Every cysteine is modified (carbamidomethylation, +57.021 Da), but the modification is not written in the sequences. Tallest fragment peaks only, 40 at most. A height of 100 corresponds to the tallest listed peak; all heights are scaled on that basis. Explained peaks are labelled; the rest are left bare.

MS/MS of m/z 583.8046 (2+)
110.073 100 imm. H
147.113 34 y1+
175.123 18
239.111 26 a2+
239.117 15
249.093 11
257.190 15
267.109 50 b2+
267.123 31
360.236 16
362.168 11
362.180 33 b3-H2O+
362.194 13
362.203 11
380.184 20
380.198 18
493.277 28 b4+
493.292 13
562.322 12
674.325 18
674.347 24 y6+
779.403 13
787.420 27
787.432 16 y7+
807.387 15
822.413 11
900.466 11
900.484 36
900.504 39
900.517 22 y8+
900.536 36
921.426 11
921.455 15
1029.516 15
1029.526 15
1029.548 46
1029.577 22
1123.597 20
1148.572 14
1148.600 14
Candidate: HELLGQENVK
How sure: 99%
Molecular formula: C50H83N15O17
Theoretical neutral mass: 1165.6091 Da
Precursor error: -12.4 ppm
Share of listed intensity explained: 36%
Bonds covered: 4 of 9
Observed mass: 1165.595 Da
Peptide ends: one end was not made by the enzyme
Residues whose order the peaks leave open: H1-E2, G5-V9

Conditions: Source species: Streptomyces globisporus. Streptomyces isolates from the rhizosphere of wild medicinal plants are screened for novel bioactive compounds, with shotgun proteomics used to support discovery and characterization. Isolates were grown in ISP-4 broth for three days and their intracellular proteins were profiled. Experimental condition: material: mycelium; setting: rhizosphere isolate of wild medicinal plants; medium: ISP-4 broth; time: 3 days growth; extract: intracellular proteins, tryptic digest. Peptides were produced with trypsin as the protease. Instrument used: TripleTOF 5600.